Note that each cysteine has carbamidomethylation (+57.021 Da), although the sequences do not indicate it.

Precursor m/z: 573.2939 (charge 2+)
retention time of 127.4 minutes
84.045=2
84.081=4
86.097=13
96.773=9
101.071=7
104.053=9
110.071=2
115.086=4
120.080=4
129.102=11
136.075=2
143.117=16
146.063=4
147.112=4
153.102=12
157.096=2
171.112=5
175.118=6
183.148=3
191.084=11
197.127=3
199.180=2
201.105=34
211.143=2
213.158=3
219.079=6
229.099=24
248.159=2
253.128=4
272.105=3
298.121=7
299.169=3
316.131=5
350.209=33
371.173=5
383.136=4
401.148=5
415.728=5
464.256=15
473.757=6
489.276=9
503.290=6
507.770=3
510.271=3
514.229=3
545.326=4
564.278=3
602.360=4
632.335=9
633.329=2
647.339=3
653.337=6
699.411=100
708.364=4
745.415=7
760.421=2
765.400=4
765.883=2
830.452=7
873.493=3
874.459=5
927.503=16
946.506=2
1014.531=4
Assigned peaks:
y1: 175.118
y4: 489.276
y5: 602.360
y6: 699.411
y6^2+: 350.209
y7: 830.452
y7^2+: 415.728
y8: 927.503
y8^2+: 464.256
y9: 1014.531
y9^2+: 507.770
b2: 219.079
b3: 316.131
b3-18: 298.121
a2: 191.084
internal PI-28: 183.148
internal PM-28: 201.105
internal PI: 211.143
internal PM: 229.099
imm Q-17: 84.045
imm L/I: 86.097
imm Q: 101.071
imm M: 104.053
Putative IDs:
1. MSPMPISVQR (prob. 0.99)
Mods: none
Bond coverage: 7 of 9
Precursor neutral mass: 1144.573 Da
Residues whose order the peaks leave open: S7-Q9

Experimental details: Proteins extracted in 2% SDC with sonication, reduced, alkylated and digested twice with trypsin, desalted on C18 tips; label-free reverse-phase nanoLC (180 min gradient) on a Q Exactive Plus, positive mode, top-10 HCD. The digest was prepared with trypsin. MS/MS fragmentation: HCD.